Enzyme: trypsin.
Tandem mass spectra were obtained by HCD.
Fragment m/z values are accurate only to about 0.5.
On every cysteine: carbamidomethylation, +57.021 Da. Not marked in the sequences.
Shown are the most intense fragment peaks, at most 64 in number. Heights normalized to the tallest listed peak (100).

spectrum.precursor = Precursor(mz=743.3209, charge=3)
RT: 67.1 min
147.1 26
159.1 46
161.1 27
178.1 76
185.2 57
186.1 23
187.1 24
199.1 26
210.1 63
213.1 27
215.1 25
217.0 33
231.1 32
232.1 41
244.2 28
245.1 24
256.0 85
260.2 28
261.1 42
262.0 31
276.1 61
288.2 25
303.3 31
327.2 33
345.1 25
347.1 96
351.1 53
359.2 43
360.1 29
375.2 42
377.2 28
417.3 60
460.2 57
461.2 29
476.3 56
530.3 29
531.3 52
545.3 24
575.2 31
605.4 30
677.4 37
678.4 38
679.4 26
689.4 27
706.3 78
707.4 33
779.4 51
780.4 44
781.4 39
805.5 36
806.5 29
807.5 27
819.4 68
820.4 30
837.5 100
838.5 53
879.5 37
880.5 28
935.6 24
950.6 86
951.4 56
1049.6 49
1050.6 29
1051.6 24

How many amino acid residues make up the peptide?
The peptide is 19 residues long.

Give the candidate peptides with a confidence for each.
#1 DCALDEDTCVVIMTETNNK (confidence 99%)

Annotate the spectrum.
837.5 is y7; 347.1 is b3; 950.6 is y8; 706.3 is y6; 276.1 is b2; 460.2 is b4; 951.4 is y8 M+1; 476.3 is y4; 838.5 is y7 M+1; 1049.6 is y9; 375.2 is y3; 261.1 is y2; 707.4 is y6 M+1; 575.2 is b5 or y10(2+); 605.4 is y5; 1050.6 is y9 M+1; 244.2 is y2-17; 689.4 is y6-17; 147.1 is y1; 288.2 is b5(2+)

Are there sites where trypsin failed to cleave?
The peptide contains none.

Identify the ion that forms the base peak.
Ion: y7. m/z: 837.5. Corresponds to the last 7 residues (MTETNNK), charge 1+.

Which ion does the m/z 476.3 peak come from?
The m/z 476.3 peak is y4, meaning the last 4 residues (TNNK), charge 1+.